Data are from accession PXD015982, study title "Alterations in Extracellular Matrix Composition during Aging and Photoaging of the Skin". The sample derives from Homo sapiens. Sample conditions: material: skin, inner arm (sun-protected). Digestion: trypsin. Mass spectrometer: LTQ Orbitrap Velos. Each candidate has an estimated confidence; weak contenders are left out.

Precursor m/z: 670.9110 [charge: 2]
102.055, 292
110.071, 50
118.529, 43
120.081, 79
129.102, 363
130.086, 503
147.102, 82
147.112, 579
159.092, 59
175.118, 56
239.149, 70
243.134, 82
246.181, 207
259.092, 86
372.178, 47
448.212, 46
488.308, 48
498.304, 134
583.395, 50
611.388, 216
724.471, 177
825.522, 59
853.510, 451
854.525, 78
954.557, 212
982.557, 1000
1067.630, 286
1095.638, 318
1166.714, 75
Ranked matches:
* VRLEILEELVK - near certain
PTMs: none | Calculated monoisotopic mass: 1339.8075 Da | Mass error: -0.0 ppm | Explained intensity: 90% | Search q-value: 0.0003 | Source protein: Tenascin-X (TNXB, P22105) | Residues: 105-115 | Protein's organism: Homo sapiens | Residues whose order the peaks leave open: V1-E4
Identified fragments:
102.055, 292 [imm E]
110.071, 50 [?]
118.529, 43 [?]
120.081, 79 [?]
129.102, 363 [y1-H2O]
130.086, 503 [y1-NH3]
147.102, 82 [?]
147.112, 579 [y1]
159.092, 59 [?]
175.118, 56 [?]
239.149, 70 [b2-NH3]
243.134, 82 [int LE]
246.181, 207 [y2]
259.092, 86 [int EE]
372.178, 47 [int LEE]
448.212, 46 [?]
488.308, 48 [y4]
498.304, 134 [b4]
583.395, 50 [a5]
611.388, 216 [b5]
724.471, 177 [b6]
825.522, 59 [a7]
853.510, 451 [b7]
854.525, 78 [?]
954.557, 212 [y8-H2O]
982.557, 1000 [b8]
1067.630, 286 [y9-H2O]
1095.638, 318 [b9]
1166.714, 75 [?]